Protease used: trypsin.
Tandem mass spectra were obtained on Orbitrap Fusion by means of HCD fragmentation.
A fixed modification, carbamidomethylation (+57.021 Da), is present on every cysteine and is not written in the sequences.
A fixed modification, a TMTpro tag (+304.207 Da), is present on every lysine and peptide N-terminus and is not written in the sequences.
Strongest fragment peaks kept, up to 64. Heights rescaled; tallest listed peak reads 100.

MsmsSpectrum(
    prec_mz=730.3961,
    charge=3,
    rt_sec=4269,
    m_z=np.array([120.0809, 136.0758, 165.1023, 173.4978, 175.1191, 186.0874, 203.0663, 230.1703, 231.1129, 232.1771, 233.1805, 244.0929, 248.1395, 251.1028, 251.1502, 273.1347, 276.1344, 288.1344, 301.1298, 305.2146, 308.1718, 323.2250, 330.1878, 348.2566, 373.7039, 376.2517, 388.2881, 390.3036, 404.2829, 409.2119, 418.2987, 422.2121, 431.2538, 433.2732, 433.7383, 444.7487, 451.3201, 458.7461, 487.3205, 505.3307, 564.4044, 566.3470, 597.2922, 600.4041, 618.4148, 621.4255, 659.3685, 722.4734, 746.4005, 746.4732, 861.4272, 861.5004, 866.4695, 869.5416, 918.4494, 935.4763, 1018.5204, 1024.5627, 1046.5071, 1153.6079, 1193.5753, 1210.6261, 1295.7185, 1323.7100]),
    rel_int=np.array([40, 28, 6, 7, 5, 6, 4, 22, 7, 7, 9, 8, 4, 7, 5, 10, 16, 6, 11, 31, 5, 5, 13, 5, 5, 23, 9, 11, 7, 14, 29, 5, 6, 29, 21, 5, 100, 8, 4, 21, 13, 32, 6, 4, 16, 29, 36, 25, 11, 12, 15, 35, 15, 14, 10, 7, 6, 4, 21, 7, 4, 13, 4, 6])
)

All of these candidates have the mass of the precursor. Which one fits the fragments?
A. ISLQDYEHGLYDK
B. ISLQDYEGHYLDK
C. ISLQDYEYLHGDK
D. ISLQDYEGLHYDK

D

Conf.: secure
Assignments: 451.3201: y1, 861.5004: b5, 566.3470: y2, 305.2146: intact tag, 418.2987: b1, 136.0758: imm(Y), 505.3307: b2, 433.7383: y4++, 618.4148: b3, 866.4695: y4, 861.4272: b12-NH3++, 1210.6261: b8, 746.4732: b4, 390.3036: a1, 301.1298: internal HY, 273.1347: internal HY-CO, 244.0929: internal QD, 1153.6079: b7, 1323.7100: b9, 308.1718: internal GLH, 251.1502: internal LH, 1024.5627: b6, 487.3205: b2-H2O, 600.4041: b3-H2O, 1295.7185: a9
Probable second peptide in the scan: AGPESDGQFQFTGIK/3 at m/z 730.73, with 433.2732: b2, 564.4044: y2, 621.4255: y3, 659.3685: b4, 722.4734: y4, 746.4005: b5, 869.5416: y5, 918.4494: b7, 1046.5071: b8, 1193.5753: b9